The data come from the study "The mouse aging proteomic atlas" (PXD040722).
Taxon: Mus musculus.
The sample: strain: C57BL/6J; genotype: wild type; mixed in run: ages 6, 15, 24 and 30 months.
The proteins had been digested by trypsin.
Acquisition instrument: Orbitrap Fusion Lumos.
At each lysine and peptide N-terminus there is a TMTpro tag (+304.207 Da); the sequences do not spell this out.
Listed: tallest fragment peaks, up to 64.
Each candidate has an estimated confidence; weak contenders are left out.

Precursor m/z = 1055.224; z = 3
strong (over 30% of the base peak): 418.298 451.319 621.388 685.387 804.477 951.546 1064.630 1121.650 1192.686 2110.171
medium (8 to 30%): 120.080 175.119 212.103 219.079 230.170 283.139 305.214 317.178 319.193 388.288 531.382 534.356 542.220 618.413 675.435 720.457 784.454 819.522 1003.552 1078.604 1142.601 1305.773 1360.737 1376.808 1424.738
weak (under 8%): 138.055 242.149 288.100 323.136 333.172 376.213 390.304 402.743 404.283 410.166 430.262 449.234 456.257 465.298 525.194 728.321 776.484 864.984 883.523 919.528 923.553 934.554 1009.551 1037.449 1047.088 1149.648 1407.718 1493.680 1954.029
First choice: LISGEFIGALAM[Oxidation]SEPNAGSDVVSM[Oxidation]K
How sure: 99%
Other possibilities: none in contention
Modified residues: oxidation on M12 and oxidation on M24
Monoisotopic mass: 3162.6438 Da
Matched intensity: 78%
Backbone bonds with an ion: 17 of 24
From protein: Isovaleryl-CoA dehydrogenase, mitochondrial (Ivd, Q9JHI5)
Protein positions: 154-178
Measured neutral mass: 3162.650 Da
Residues whose order the peaks leave open: M12-E14, P15-A17, G18-D20, S23-M24
Ions assigned:
imm. F	120.08
int PN	212.10
int AM[Oxidation]	219.08
int IGA	242.15
int PNA	283.14
tag ion	305.21
a1	390.30
b1	418.30
y1	451.32
b2	531.38
y2-CH4SO	534.36
int PNAGSD	542.22
b3	618.41
y3-CH4SO	621.39
b4	675.44
y3	685.39
y4-CH4SO	720.46
a5	776.48
y4	784.45
b5	804.48
y5-CH4SO	819.52
y5	883.52
a6	923.55
y6-CH4SO	934.55
b6	951.55
b7	1064.63
y8-CH4SO	1078.60
b8	1121.65
y8	1142.60
y9-CH4SO	1149.65
b9	1192.69
b10	1305.77
y11-CH4SO	1360.74
b11	1376.81
y11-NH3	1407.72
y11	1424.74